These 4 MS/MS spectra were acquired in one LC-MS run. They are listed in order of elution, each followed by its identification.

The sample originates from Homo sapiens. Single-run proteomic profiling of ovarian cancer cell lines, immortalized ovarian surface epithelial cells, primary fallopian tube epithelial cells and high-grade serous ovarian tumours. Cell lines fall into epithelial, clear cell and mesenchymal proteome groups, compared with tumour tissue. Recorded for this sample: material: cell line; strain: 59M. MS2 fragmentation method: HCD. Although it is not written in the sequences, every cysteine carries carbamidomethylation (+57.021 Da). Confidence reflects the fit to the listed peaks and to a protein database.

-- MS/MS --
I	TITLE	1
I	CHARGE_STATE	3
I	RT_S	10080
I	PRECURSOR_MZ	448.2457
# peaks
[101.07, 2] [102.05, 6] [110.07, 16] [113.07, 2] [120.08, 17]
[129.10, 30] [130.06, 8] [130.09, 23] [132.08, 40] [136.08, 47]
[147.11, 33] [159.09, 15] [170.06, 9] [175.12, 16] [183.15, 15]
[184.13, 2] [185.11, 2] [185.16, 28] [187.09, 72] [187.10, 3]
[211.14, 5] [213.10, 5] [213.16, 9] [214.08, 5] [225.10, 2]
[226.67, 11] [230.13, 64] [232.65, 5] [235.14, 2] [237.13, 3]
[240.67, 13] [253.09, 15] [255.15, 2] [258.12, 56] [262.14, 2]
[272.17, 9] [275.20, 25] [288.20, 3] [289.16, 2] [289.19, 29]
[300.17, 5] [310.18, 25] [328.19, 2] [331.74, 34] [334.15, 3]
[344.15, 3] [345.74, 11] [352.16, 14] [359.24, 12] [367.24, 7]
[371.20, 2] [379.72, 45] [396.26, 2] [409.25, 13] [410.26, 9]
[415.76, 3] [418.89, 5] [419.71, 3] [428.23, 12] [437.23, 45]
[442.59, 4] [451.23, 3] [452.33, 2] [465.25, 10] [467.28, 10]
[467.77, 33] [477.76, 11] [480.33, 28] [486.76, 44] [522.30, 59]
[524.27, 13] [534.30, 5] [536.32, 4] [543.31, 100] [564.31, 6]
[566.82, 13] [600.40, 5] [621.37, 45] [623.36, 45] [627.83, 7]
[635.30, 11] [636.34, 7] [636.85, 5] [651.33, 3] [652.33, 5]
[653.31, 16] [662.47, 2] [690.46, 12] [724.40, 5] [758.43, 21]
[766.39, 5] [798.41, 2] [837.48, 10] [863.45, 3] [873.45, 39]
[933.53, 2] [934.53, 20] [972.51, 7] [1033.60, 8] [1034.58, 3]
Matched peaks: 175.12 = y1+; 288.20 = y2+; 359.24 = y3+; 522.30 = y4+; 621.37 = y5+; 758.43 = y6+; 379.72 = y6++; 873.45 = y7+; 437.23 = y7++; 972.51 = y8+; 486.76 = y8++; 543.31 = y9++; 258.12 = b2+; 371.20 = b3+; 428.23 = y7-H2O++; 477.76 = y8-H2O++; 534.30 = y9-H2O++; 627.83 = y10-NH3++; 230.13 = a2+; 185.16 = int(LV-CO); 213.16 = int(LV); 225.10 = int(DH-CO); 237.13 = int(HV); 253.09 = int(DH); 272.17 = int(WL-CO); 300.17 = int(WL); 328.19 = int(LVD); 352.16 = int(VDH); 451.23 = int(VDHV); 465.25 = int(LVDH); 110.07 = imm. H; 136.08 = imm. Y; 159.09 = imm. W
Putative peptide: AWLVDHVYAIR
How sure: confident
Chemical formula: C64H95N17O15
Cleavages seen: 9 of 10
Measured neutral mass: 1341.715 Da

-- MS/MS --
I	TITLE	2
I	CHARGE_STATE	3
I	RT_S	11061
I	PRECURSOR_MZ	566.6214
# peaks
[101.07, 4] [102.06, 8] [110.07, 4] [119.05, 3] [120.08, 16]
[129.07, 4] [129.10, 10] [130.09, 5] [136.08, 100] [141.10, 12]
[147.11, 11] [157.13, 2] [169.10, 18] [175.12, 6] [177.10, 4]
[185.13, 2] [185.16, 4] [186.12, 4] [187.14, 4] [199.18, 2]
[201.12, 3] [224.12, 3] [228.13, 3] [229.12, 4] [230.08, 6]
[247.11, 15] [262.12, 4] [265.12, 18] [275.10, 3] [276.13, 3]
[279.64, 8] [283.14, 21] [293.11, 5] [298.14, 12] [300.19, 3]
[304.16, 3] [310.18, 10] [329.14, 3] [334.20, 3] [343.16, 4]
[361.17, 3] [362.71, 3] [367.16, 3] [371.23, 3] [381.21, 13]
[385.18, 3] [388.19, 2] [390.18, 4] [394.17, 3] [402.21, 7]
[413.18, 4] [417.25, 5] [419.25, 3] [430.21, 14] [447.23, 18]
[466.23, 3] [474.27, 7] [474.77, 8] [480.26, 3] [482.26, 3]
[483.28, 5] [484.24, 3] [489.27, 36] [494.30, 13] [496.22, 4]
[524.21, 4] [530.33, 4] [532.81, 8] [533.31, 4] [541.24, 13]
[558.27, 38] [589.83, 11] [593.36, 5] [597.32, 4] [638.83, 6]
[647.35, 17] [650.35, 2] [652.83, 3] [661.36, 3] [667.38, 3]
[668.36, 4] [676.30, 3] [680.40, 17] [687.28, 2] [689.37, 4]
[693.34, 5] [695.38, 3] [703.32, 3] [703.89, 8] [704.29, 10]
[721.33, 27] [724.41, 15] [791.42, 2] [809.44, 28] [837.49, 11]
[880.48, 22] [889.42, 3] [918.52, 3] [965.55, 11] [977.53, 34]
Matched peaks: 147.11 = y1+; 310.18 = y2+; 381.21 = y3+; 494.30 = y4+; 593.36 = y5+; 680.40 = y6+; 809.44 = y7+; 880.48 = y8+; 977.53 = y9+; 489.27 = y9++; 169.10 = b2+; 283.14 = b3+; 430.21 = b4+; 558.27 = b5+; 721.33 = b6+; 889.42 = b8+; 129.10 = y1-H2O+; 130.09 = y1-NH3+; 791.42 = y7-H2O+; 480.26 = y9-H2O++; 413.18 = b4-NH3+; 541.24 = b5-NH3+; 703.32 = b6-H2O+; 141.10 = a2+; 402.21 = a4+; 693.34 = a6+; 157.13 = int(LA-CO); 185.13 = int(LA); 262.12 = int(NF); 276.13 = int(FQ); 298.14 = int(PAE); 300.19 = int(SVL); 371.23 = int(SVLA); 390.18 = int(NFQ); 484.24 = int(PAESV); 597.32 = int(PAESVL); 101.07 = imm. Q; 102.06 = imm. E; 120.08 = imm. F; 136.08 = imm. Y
Putative peptide: PANFQYPAESVLAYK
How sure: confident
Chemical formula: C80H116N18O23
Cleavages seen: 13 of 14
Organism: Homo sapiens
Measured neutral mass: 1696.842 Da

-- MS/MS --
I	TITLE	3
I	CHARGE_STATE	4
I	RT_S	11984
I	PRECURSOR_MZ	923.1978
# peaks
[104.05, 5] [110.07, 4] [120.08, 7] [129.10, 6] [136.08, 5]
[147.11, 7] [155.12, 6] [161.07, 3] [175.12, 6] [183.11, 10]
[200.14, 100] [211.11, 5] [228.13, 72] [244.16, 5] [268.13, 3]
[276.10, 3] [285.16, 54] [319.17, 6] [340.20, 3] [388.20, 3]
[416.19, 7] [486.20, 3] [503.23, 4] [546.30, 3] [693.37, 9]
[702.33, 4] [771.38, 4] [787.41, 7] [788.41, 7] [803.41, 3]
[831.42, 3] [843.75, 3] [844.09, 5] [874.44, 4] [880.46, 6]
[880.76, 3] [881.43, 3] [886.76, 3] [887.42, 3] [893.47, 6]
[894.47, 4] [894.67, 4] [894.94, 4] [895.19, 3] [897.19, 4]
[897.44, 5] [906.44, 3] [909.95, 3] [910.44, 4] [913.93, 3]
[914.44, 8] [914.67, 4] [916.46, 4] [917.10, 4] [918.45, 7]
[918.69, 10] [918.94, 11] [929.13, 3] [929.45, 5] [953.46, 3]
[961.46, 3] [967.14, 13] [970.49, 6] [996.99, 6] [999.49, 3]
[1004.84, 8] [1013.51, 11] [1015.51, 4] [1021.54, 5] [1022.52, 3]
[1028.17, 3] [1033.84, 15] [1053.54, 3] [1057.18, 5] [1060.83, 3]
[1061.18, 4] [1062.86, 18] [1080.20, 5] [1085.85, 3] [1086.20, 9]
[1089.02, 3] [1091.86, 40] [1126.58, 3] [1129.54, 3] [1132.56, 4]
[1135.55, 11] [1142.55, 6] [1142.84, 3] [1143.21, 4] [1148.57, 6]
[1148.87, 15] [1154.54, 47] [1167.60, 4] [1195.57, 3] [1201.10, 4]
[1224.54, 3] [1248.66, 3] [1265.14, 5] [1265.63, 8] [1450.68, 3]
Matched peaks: 175.12 = y1+; 319.17 = y3+; 546.30 = y5+; 693.37 = y6+; 893.47 = y8+; 1021.54 = y9+; 1248.66 = y11+; 874.44 = y16++; 909.95 = y17++; 953.46 = y18++; 996.99 = y19++; 1053.54 = y20++; 1132.56 = y22++; 1201.10 = y23++; 1265.14 = y25++; 843.75 = y25+++; 929.13 = y27+++; 967.14 = y28+++; 1004.84 = y29+++; 1033.84 = y30+++; 1062.86 = y31+++; 1091.86 = y32+++; 1135.55 = y33+++; 1154.54 = y34+++; 228.13 = b2+; 285.16 = b3+; 416.19 = b4+; 503.23 = b5+; 999.49 = b30+++; 1143.21 = b34+++; 771.38 = y14-H2O++; 211.11 = b2-NH3+; 268.13 = b3-NH3+; 486.20 = b5-NH3+; 1142.55 = b11-H2O+; 200.14 = a2+; 388.20 = a4+; 918.45 = p-H2O++++; 918.69 = p-NH3++++; 276.10 = int(GMS); 104.05 = imm. M; 110.07 = imm. H; 120.08 = imm. F; 844.09 = y25+++ M+1; 918.94 = p-NH3++++ M+1
Putative peptide: NLGMSSSLNQQGAHSALSSASTSSHNLQSIFNIGSR at M+1
How sure: probable
Chemical formula: C151H246N50O56S
Cleavages seen: 24 of 35
Organism: Homo sapiens
Measured neutral mass: 3688.762 Da (M+1 peak)

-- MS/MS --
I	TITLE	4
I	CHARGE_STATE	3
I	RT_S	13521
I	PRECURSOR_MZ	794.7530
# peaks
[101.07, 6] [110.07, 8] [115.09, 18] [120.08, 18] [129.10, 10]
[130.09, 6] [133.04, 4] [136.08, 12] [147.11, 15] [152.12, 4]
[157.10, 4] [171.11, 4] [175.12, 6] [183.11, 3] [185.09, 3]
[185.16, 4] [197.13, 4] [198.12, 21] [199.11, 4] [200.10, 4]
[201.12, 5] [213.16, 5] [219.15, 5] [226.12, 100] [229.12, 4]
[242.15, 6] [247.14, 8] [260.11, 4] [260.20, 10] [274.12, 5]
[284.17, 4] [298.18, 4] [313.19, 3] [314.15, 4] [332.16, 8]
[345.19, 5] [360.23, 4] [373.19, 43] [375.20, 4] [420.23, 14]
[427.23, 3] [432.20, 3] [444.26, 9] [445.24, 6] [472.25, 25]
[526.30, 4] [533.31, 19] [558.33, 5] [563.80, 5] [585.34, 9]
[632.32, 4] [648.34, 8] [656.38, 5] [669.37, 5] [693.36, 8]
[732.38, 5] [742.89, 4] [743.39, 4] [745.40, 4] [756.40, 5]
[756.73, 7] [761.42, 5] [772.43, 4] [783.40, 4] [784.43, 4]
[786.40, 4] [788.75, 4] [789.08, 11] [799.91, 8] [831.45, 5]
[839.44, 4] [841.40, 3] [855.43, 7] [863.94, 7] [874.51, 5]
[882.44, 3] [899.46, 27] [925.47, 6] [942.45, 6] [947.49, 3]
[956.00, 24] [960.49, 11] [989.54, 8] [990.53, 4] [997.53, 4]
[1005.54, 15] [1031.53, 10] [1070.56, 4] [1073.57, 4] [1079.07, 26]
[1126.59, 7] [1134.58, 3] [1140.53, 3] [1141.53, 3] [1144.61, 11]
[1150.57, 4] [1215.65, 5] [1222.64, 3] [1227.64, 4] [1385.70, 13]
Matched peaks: 147.11 = y1+; 260.20 = y2+; 420.23 = y3+; 533.31 = y4+; 648.34 = y5+; 761.42 = y6+; 874.51 = y7+; 989.54 = y8+; 1126.59 = y9+; 563.80 = y9++; 1227.64 = y10+; 1385.70 = y12+; 693.36 = y12++; 742.89 = y13++; 799.91 = y14++; 863.94 = y15++; 899.46 = y16++; 956.00 = y17++; 1005.54 = y18++; 1079.07 = y19++; 226.12 = b2+; 373.19 = b3+; 472.25 = b4+; 585.34 = b5+; 656.38 = b6+; 784.43 = b7+; 925.47 = b17++; 129.10 = y1-H2O+; 130.09 = y1-NH3+; 855.43 = y15-NH3++; 947.49 = y17-NH3++; 1070.56 = y19-NH3++; 1134.58 = y20-NH3++; 198.12 = a2+; 345.19 = a3+; 788.75 = p-H2O+++; 789.08 = p-NH3+++; 157.10 = int(VG); 185.16 = int(VL-CO); 200.10 = int(AQ); 201.12 = int(DL-CO); 213.16 = int(VL); 219.15 = int(FV-CO); 229.12 = int(DL); 247.14 = int(FV); 274.12 = int(IC); 313.19 = int(LAQ); 314.15 = int(AQN); 360.23 = int(FVL); 375.20 = int(QFV); 427.23 = int(LAQN); 101.07 = imm. Q; 110.07 = imm. H; 120.08 = imm. F; 133.04 = imm. C(cam); 743.39 = y13++ M+1
Putative peptide: PQFVLAQNVGTTHDLLDICLK
How sure: confident
Chemical formula: C106H172N28O32S
Cleavages seen: 18 of 20
Organism: Homo sapiens
Measured neutral mass: 2381.237 Da